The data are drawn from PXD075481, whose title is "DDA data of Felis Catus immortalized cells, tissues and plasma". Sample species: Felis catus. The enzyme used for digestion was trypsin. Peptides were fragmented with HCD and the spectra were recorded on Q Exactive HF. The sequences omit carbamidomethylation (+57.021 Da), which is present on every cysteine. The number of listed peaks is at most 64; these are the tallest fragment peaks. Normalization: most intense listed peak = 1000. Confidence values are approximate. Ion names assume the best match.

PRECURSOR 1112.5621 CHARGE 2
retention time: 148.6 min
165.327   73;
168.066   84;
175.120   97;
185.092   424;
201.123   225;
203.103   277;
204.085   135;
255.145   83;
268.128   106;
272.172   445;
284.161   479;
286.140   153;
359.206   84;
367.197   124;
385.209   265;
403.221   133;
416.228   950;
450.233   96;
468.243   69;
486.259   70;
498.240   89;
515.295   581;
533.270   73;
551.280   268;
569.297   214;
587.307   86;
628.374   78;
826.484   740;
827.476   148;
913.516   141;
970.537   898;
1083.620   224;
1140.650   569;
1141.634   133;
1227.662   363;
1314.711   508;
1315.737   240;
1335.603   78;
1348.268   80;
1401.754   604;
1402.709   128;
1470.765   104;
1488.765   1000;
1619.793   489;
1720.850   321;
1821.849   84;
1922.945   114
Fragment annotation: 175.120 -> y(1) +R, 272.172 -> y(2) +P, 359.206 -> y(3) +S, 416.228 -> y(4) +G, 515.295 -> y(5) +V, 628.374 -> y(6) +I, 826.484 -> y(8) +PT, 913.516 -> y(9) +S, 970.537 -> y(10) +G, 1083.620 -> y(11) +L, 1140.650 -> y(12) +G, 1227.662 -> y(13) +S, 1314.711 -> y(14) +S, 1401.754 -> y(15) +S, 1488.765 -> y(16) +S, 1619.793 -> y(17) +M, 1720.850 -> y(18) +T, 1922.945 -> y(20) +TT, 203.103 -> b(2) +TT, 403.221 -> b(4) +VT, 255.145 -> y(2)-17, 1470.765 -> y(16)-18, 185.092 -> b(2)-18, 284.161 -> b(3)-18, 385.209 -> b(4)-18, 486.259 -> b(5)-18, 587.307 -> b(6)-18, 201.123 -> internal TV, 268.128 -> internal SPT-18, 286.140 -> internal SPT
Suggested sequence: TTVTTTMSSSSGLGSPTIVGSPR [99%]
Modifications: none | Calculated monoisotopic mass: 2223.1053 Da | Precursor mass error: +2.0 ppm | Share of listed intensity explained: 83% | Backbone bonds with an ion: 20 of 22 | Protein: MARVEL domain-containing protein (MYADM, A0ABI7YKD4) | Protein positions: 8-30 | Observed mass: 2223.110 Da | Order taken from the database: P16-T17